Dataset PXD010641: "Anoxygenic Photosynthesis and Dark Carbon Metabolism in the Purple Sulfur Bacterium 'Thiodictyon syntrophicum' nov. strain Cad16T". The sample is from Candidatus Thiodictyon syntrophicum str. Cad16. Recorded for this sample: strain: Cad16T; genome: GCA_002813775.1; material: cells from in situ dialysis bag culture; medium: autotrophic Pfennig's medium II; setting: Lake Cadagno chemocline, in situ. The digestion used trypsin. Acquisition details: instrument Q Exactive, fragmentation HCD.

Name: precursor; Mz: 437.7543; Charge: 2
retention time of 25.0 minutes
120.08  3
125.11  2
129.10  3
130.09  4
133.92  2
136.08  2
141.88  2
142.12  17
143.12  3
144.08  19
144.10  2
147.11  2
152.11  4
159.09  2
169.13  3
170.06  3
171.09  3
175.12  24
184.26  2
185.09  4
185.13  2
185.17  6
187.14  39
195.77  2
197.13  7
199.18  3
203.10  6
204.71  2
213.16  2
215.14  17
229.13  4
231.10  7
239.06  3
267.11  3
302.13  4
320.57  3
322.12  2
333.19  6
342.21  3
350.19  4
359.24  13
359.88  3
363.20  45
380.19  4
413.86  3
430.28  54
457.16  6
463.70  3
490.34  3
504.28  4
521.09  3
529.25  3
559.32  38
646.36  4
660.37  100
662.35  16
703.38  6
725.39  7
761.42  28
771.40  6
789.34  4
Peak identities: 175.12 (y1), 185.09 (int(TT-H2O)), 185.13 (int(AL)), 187.14 (a2), 197.13 (b2-H2O), 203.10 (int(TT)), 215.14 (b2), 229.13 (y2-NH3), 231.10 (int(TE)), 302.13 (int(TEA)), 342.21 (y3-NH3), 359.24 (y3), 430.28 (y4), 559.32 (y5), 660.37 (y6), 761.42 (y7)
Match: LTTEALAR, firm, 99%
Mods: none | Chemical formula: C37H67N11O13 | Calculated monoisotopic mass: 873.4920 Da | Error: +2.4 ppm | Share of listed intensity explained: 60% | Bonds covered: 6 of 7 | Protein match: Alpha/beta hydrolase (THSYN_09700, A0A2K8U6N3) | Location: 71-78 | Organism: Candidatus Thiodictyon